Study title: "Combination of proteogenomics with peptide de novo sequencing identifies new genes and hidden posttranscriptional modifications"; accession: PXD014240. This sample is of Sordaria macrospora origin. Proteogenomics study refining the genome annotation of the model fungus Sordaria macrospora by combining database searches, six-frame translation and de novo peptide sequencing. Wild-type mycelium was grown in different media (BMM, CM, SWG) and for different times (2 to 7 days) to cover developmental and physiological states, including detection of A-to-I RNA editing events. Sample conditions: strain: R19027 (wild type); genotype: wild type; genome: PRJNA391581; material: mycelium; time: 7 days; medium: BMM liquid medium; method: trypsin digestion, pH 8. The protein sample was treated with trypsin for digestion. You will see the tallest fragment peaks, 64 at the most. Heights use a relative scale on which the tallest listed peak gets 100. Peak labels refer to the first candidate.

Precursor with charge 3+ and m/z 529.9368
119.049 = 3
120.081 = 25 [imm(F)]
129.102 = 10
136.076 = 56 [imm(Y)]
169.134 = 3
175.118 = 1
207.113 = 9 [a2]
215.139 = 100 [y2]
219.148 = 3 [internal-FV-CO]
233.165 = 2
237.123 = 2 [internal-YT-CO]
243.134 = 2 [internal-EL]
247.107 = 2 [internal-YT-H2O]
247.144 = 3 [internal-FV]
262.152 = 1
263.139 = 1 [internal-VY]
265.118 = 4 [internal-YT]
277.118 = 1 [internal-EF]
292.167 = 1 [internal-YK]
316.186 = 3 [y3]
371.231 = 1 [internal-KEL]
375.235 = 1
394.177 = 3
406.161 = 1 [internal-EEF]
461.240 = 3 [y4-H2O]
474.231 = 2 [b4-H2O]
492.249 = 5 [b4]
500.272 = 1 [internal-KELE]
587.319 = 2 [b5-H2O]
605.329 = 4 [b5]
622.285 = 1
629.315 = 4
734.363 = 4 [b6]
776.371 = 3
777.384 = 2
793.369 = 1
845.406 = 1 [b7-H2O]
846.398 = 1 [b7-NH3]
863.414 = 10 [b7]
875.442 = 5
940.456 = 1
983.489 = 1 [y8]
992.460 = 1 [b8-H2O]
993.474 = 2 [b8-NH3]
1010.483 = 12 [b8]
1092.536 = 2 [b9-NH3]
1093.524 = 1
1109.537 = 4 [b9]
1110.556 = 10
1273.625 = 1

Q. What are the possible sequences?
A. AYKELEEFVYTPV, probability 99%

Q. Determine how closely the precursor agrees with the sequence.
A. With a calculated m/z of 529.9362, the error comes to +1.1 ppm.

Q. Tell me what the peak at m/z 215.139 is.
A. m/z 215.139 is y2: the last 2 residues (PV), charge 1+.

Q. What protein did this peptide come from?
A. guanylate kinase (SMACR_01050, A0A8S8ZW15), residues 200 to 212.